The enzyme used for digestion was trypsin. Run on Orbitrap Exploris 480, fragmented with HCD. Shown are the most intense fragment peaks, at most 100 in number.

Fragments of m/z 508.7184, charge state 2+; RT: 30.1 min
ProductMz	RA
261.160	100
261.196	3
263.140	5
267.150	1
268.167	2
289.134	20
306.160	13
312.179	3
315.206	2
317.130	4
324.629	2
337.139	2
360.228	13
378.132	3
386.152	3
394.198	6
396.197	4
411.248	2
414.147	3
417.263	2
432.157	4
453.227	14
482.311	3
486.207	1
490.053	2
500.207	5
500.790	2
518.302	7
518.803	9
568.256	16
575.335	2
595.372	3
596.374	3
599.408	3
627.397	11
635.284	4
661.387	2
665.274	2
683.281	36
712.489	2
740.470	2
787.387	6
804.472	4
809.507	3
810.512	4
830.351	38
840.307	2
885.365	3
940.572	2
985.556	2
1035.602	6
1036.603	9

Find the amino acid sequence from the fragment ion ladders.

The precursor has m/z 508.7184 and charge 2+, which gives a neutral mass of 1015.422 Da.

y series | from C-terminus | start H2O + H+ (19.018):
y2 306.160: +287.142 = a gap, perhaps M + R, or T + W
y3 453.227: +147.067 = F
y4 568.256: +115.029 = D
y5 683.281: +115.025 = D
y6 830.351: +147.070 = F
MH+ minus the last y ion: 186.08 = W

What the steps support is WFDDF{287.142}; they leave the rest open.

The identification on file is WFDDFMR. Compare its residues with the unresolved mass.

MR weighs 287.142, for the gap of 287.142.
Whole peptide: calculated 1015.422 Da, measured 1015.422.

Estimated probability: 0.99
Peaks accounted for: y2 = 306.160, y3 = 453.227, y4 = 568.256, y5 = 683.281, y6 = 830.351, y2-NH3 = 289.134, y5-H2O = 665.274, precursor-NH3(2+) = 500.207, int FDD = 378.132